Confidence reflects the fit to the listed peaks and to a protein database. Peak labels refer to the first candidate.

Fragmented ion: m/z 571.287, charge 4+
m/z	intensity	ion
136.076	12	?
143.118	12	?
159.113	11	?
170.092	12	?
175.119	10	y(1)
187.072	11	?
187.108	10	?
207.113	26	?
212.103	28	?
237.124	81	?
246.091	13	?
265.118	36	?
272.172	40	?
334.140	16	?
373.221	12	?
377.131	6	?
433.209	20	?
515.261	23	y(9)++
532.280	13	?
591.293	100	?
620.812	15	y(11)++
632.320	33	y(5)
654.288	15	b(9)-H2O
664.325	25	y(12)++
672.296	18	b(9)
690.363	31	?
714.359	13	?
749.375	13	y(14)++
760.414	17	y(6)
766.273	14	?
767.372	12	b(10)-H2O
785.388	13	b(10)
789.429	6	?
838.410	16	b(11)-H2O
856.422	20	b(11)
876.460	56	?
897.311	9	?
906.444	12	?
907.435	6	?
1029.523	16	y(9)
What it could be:
  AGEGSVGGGLAVSPNPGDKPMTQR: fairly high
Modified residues: none; Chemical formula: C94H156N30O34S; Theoretical neutral mass: 2281.1121 Da; Matched intensity: 29%; Order not shown by the fragments: A1-G9, P14-N15, P16-D18, P20-Q23

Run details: The sample derives from Homo sapiens. Proteins were subjected to digestion with trypsin. Fragmented by HCD.